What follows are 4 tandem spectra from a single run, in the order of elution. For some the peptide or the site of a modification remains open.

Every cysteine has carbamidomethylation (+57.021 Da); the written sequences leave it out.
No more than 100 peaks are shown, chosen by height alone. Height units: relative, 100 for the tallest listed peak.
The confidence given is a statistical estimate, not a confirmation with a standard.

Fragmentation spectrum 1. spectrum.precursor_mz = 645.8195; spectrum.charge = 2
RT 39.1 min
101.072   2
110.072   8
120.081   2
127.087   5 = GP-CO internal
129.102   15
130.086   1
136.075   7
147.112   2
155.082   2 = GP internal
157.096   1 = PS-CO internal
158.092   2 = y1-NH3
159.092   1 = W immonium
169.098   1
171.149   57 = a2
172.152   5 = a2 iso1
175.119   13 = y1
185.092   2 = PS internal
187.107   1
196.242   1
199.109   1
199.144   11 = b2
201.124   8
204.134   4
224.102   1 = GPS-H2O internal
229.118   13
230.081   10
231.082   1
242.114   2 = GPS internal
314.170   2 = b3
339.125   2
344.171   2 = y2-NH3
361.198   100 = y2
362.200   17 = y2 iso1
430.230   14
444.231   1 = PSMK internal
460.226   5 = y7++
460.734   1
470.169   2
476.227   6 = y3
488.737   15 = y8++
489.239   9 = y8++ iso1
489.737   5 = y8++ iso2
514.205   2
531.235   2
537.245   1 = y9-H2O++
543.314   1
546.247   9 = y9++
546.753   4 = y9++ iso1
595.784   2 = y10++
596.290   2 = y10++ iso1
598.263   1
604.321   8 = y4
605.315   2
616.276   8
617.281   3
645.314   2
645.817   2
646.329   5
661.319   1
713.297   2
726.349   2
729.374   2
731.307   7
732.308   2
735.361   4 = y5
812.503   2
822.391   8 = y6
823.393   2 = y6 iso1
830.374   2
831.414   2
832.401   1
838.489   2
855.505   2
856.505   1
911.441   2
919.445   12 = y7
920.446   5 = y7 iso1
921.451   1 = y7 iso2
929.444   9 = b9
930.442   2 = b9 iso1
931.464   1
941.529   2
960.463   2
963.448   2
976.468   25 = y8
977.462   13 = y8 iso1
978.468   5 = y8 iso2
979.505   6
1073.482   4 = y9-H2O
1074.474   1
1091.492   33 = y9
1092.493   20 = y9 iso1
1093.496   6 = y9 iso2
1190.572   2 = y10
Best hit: VVDGPSMKDWR selected as M+1
Chance of being right: 90%
Intensity explained: 72% | Order taken from the database: none

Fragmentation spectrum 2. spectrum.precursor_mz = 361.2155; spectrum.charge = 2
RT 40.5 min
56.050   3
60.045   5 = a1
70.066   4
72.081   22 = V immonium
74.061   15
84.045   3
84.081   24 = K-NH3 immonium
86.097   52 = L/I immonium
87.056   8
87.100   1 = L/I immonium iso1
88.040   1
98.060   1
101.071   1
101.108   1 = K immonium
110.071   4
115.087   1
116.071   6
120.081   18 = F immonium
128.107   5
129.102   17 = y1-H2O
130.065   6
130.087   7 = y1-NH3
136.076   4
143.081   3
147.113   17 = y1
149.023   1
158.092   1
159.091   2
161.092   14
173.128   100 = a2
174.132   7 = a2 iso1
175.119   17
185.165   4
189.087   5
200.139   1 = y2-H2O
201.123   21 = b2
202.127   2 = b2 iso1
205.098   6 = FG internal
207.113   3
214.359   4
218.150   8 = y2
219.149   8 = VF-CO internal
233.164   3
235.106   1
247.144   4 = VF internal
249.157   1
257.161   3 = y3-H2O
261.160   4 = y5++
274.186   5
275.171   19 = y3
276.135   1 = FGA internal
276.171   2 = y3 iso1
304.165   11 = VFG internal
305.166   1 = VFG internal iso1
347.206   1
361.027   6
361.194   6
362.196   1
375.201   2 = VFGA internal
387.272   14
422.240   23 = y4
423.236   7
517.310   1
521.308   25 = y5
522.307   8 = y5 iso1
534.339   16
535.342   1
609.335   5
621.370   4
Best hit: SLVFGAK
Chance of being right: 65%
Other candidates: SIVFGAK [15%]
The sequence fits with Ile and with Leu.

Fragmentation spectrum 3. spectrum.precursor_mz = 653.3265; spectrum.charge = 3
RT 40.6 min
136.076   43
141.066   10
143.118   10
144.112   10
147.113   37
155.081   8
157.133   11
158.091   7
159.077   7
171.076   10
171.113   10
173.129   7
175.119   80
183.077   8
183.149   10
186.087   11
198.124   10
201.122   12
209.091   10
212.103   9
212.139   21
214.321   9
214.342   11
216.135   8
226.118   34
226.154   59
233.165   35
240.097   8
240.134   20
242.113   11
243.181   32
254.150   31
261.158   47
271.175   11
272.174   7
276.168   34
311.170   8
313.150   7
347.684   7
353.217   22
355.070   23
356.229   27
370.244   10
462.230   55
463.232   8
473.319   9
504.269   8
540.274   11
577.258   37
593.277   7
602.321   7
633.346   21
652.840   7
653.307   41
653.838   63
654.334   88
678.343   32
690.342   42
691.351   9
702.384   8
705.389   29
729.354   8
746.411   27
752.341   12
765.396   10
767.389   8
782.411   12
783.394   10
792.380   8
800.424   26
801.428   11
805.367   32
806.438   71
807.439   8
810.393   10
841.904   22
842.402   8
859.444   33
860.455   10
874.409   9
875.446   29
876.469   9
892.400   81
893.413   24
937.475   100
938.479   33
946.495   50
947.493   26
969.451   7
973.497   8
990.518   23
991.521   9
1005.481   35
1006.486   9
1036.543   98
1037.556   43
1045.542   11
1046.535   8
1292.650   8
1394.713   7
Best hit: unidentified

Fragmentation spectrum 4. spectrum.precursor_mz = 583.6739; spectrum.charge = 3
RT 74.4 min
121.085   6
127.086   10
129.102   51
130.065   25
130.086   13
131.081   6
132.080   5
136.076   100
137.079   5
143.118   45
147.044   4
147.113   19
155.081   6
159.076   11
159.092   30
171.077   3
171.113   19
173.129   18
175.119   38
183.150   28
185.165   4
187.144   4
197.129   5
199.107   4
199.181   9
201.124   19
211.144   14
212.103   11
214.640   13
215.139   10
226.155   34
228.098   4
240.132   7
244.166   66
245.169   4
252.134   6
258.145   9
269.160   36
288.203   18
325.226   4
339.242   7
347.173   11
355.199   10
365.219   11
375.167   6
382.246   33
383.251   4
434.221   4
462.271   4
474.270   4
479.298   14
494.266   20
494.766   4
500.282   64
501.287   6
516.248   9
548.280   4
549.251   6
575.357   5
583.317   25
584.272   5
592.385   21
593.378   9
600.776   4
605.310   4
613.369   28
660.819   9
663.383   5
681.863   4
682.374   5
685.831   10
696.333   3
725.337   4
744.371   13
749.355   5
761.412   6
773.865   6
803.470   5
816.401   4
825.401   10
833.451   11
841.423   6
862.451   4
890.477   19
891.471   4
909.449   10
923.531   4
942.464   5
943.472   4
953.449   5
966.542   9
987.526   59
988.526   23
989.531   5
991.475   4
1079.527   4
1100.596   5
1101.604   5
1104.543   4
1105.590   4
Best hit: no confident match

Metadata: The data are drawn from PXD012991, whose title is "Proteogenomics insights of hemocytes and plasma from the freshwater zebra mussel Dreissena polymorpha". The sample under study is from Dreissena polymorpha. The protease used was trypsin. Mass spectrometer: Q Exactive.